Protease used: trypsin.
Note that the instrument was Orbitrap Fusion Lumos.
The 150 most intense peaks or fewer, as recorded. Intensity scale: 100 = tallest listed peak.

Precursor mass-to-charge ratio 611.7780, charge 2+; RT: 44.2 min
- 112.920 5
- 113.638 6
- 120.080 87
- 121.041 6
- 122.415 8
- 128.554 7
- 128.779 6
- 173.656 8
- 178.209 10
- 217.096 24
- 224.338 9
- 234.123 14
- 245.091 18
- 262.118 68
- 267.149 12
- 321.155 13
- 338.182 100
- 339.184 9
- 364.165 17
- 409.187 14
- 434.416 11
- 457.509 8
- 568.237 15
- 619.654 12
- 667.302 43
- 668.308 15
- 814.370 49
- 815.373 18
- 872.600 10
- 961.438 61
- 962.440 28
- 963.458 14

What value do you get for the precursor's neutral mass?
Result 1221.541 Da; calc: (m/z − 1.00728) × 2.

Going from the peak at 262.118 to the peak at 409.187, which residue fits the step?
A residue mass of 147.068, that of phenylalanine (F), matches the observed gap of 147.069.

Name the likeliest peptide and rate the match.
FNFFVDDYR
Est. probability: 0.99

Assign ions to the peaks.
y2 at 338.182; y4 at 568.237; y5 at 667.302; y6 at 814.370; y7 at 961.438; b2 at 262.118; b3 at 409.187; y2-NH3 at 321.155; b2-NH3 at 245.091; a2 at 234.123; imm F at 120.080; y2 isotope at 339.184; y5 isotope at 668.308; y6 isotope at 815.373; y7 isotope at 962.440

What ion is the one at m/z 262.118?
Peak at m/z 262.118, assigned b2: the first 2 residues (FN), charge 1+.

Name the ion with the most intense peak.
m/z 338.182 is due to y2, that is, the last 2 residues (YR), charge 1+.